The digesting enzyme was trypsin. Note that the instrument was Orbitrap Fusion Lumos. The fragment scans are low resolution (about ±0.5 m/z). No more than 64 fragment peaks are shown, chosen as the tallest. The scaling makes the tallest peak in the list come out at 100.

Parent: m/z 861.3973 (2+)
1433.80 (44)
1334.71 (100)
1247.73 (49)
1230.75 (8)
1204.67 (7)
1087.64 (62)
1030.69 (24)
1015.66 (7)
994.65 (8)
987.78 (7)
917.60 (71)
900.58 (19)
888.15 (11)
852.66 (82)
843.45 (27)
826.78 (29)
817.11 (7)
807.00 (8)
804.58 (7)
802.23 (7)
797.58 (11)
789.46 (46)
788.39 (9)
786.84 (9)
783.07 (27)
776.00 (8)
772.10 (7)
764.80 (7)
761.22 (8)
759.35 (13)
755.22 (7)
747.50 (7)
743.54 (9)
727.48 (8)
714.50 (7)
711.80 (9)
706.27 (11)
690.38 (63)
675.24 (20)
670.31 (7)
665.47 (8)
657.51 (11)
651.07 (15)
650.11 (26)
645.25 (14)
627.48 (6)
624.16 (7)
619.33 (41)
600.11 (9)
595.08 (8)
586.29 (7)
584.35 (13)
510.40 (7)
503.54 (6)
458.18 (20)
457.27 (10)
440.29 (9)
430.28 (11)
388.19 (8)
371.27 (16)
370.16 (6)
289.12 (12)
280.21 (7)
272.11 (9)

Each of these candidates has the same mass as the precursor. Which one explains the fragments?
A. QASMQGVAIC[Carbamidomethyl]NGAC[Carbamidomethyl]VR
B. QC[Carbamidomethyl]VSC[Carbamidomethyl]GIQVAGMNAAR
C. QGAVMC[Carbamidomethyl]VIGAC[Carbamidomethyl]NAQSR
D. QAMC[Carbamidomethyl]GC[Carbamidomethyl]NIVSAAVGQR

Option B.

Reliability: confident, 99%
Annotation: 1334.71 is y13, 852.66 is prec-H2O++, 917.60 is y9, 690.38 is y7, 1087.64 is y11, 1247.73 is y12, 789.46 is y8, 1433.80 is y14, 619.33 is y6, 1030.69 is y10, 675.24 is b6-NH3, 458.18 is b4-NH3, 900.58 is y9-NH3, 371.27 is b3-NH3, 289.12 is b2, 797.58 is y15++, 457.27 is b4-H2O, 788.39 is b7-NH3, 272.11 is b2-NH3, 388.19 is b3, 370.16 is b3-H2O